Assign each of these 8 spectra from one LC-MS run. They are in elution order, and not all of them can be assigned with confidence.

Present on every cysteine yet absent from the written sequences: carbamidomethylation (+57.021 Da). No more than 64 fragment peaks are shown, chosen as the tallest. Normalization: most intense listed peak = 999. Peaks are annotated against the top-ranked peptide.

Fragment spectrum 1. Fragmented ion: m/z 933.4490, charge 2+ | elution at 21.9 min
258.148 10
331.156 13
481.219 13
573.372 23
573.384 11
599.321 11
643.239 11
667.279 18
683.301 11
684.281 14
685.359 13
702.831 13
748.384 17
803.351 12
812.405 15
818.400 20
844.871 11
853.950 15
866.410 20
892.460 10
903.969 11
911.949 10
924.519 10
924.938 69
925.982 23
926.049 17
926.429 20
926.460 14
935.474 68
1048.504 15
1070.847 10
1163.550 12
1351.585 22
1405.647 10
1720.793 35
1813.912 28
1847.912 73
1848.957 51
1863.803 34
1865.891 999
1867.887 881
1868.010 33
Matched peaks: nothing assigned
Call: no confident match

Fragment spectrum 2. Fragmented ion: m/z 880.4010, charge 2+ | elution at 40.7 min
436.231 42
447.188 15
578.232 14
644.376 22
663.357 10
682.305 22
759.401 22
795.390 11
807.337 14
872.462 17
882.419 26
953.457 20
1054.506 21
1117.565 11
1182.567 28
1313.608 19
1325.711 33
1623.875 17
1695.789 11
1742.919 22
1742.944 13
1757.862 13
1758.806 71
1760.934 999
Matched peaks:
* 682.305 = y6
* 795.390 = y7
* 882.419 = y8
* 953.457 = y9
* 1054.506 = y10
* 1182.567 = y11
* 1313.608 = y12
* 447.188 = b4
* 578.232 = b5
* 807.337 = b7
Call: AM(ox)DLMQTASLN(deam)GFDTK (confidence 80%)

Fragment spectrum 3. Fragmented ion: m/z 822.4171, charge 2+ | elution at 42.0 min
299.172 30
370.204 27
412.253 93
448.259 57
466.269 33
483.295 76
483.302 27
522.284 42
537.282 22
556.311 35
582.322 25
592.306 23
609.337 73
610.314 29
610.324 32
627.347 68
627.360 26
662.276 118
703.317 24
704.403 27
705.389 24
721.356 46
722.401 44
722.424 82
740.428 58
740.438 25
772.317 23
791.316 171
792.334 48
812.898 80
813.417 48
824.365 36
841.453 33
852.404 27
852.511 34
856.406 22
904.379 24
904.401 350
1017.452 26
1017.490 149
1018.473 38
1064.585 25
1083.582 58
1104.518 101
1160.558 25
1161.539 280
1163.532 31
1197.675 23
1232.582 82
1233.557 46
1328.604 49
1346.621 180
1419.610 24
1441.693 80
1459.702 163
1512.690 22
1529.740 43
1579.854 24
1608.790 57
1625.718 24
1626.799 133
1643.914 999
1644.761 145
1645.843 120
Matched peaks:
* 662.276 = y5
* 791.316 = y6
* 904.401 = y7
* 1017.490 = y8
* 1104.518 = y9
* 1161.539 = y10
* 1232.582 = y11
* 1346.621 = y12
* 1459.702 = y13
* 412.253 = b4
* 483.295 = b5
* 627.347 = b7
* 740.428 = b8
* 1328.604 = y12-H2O
* 1441.693 = y13-H2O
* 721.356 = y13-H2O(2+)
* 466.269 = b5-NH3
* 609.337 = b7-H2O
* 610.324 = b7-NH3
* 722.424 = b8-H2O
* 813.417 = precursor-H2O(2+)
* 299.172 = internal AIN
Call: LAINAGSILEDENQ(deam)R (confidence 70%); else LAINAGSILEDEN(deam)QR (confidence 25%)
The peaks do not settle the modification site.

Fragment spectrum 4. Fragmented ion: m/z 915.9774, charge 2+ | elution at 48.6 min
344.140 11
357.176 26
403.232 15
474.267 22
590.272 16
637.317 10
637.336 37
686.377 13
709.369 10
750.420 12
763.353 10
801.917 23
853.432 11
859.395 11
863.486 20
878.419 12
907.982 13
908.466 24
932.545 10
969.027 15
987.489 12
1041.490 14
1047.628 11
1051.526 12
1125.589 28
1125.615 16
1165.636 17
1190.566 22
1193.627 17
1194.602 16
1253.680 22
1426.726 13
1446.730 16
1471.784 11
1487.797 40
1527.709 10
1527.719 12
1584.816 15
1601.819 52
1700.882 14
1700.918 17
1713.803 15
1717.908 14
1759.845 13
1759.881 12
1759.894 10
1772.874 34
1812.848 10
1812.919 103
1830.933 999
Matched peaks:
* 403.232 = y4
* 474.267 = y5
* 637.336 = y6
* 750.420 = y7
* 1125.589 = y10
* 1253.680 = y11
* 1487.797 = y13
* 801.917 = y14(2+)
* 1193.627 = b10
* 1584.816 = y14-H2O
* 1165.636 = a10
Call: QVDFSKFDLIYAGAQK isolated at M+1 (confidence 85%); else Q(deam)VDFSKFDLIYAGAQK (confidence 5%)
The extra dalton could be deamidation or an isotope peak.
Monoisotopic mass: 1828.9359 Da; Intensity explained: 13%; Protein: Phosphoserine aminotransferase (serC, A0A3M7LCU4); Protein's organism: Chryseobacterium nematophagum

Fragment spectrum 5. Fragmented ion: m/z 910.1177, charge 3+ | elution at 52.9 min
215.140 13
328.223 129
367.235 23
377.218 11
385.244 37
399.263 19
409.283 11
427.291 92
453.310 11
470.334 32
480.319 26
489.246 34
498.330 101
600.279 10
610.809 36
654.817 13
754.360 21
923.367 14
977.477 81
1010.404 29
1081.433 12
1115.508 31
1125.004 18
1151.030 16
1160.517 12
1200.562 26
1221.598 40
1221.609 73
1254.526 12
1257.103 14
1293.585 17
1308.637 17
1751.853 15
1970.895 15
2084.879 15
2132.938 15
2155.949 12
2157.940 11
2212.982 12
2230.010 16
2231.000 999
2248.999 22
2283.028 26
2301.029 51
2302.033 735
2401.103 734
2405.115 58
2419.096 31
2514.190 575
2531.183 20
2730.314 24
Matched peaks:
* 377.218 = y3
* 977.477 = y8
* 489.246 = y8(2+)
* 1221.598 = y10
* 1308.637 = y11
* 654.817 = y11(2+)
* 1970.895 = y16
* 2231.000 = y18
* 2302.033 = y19
* 2401.103 = y20
* 2514.190 = y21
* 215.140 = b2
* 328.223 = b3
* 427.291 = b4
* 498.330 = b5
* 754.360 = b13(2+)
* 1751.853 = b15
* 2212.982 = y18-H2O
* 409.283 = b4-H2O
* 480.319 = b5-H2O
* 470.334 = a5
* 600.279 = internal PYTTH
Call: TLIVAPYTTHCYSPFPTQ(deam)CLMVK (confidence 55%); else TLIVAPYTTHCYSPFPTQCLMVK isolated at M+1 (confidence 30%)
The extra dalton could be deamidation or an isotope peak.

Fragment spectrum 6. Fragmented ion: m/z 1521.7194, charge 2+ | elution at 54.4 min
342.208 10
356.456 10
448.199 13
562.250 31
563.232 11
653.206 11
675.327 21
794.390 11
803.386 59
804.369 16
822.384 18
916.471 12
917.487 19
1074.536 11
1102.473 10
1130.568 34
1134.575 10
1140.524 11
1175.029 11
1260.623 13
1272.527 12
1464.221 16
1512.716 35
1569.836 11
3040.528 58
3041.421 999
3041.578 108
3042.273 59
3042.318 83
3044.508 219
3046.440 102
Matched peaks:
* 448.199 = y4
* 562.250 = y5
* 675.327 = y6
* 803.386 = y8
* 916.471 = y9
* 1074.536 = y11
* 1260.623 = y13
* 1569.836 = y16
* 1464.221 = y28(2+)
* 342.208 = b3
* 822.384 = b7
* 1272.527 = b11
* 804.369 = b7-H2O
* 794.390 = a7
* 1512.716 = precursor-H2O(2+)
Call: DLLSTYEYDGDNSPVIQ(deam)GSALGALNGDEK (confidence 45%); else DLLSTYEYDGDNSPVIQGSALGALNGDEK isolated at M+1 (confidence 40%)
The extra dalton could be deamidation or an isotope peak.
Protein: Elongation factor Tu (tuf, A0A3M7TJ53); Protein's organism: Chryseobacterium nematophagum

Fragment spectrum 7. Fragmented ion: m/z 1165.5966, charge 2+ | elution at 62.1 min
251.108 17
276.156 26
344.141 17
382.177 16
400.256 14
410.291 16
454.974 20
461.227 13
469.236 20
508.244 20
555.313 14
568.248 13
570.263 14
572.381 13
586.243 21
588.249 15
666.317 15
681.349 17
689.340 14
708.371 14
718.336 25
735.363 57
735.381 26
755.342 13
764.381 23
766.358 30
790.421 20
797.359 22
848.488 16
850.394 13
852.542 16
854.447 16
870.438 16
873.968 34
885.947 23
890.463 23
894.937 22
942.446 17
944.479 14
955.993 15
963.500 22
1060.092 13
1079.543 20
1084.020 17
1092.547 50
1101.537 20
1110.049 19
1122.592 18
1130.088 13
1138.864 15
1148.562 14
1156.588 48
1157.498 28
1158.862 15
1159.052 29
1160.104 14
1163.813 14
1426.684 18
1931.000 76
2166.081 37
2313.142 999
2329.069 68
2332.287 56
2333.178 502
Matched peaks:
* 276.156 = y2
* 508.244 = y4
* 735.363 = y6
* 850.394 = y7
* 963.500 = y8
* 1931.000 = y17
* 1101.537 = y20(2+)
* 586.243 = b6
* 1092.547 = b20(2+)
* 718.336 = y6-NH3
* 382.177 = b4-H2O
* 2166.081 = b20-H2O
* 1084.020 = b20-NH3(2+)
* 1156.588 = precursor-H2O(2+)
Call: QGVDADIN(deam)GLRQVLDNLTMEK (confidence 30%); else QGVDADINGLRQ(deam)VLDNLTMEK (confidence 25%)
The peaks do not settle the modification site.

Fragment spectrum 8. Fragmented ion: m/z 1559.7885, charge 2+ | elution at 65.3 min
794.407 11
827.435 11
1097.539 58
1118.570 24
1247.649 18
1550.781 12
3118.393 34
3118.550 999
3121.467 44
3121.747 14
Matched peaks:
* 794.407 = y8
* 1247.649 = y12
* 1097.539 = b11
* 1550.781 = precursor-H2O(2+)
* 3118.550 = precursor
Call: AGFYGGVFANIPVASSFSVQPEVLYN(deam)GAGAK (confidence 35%); else AGFYGGVFANIPVASSFSVQPEVLYNGAGAK isolated at M+1 (confidence 20%)

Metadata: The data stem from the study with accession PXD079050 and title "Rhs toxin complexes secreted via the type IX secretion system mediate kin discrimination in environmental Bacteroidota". Derived from Chryseobacterium nematophagum. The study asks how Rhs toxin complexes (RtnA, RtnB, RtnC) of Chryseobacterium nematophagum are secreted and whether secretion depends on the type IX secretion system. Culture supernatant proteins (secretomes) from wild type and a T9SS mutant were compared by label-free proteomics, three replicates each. Digestion protease: trypsin. MS/MS acquired on timsTOF HT.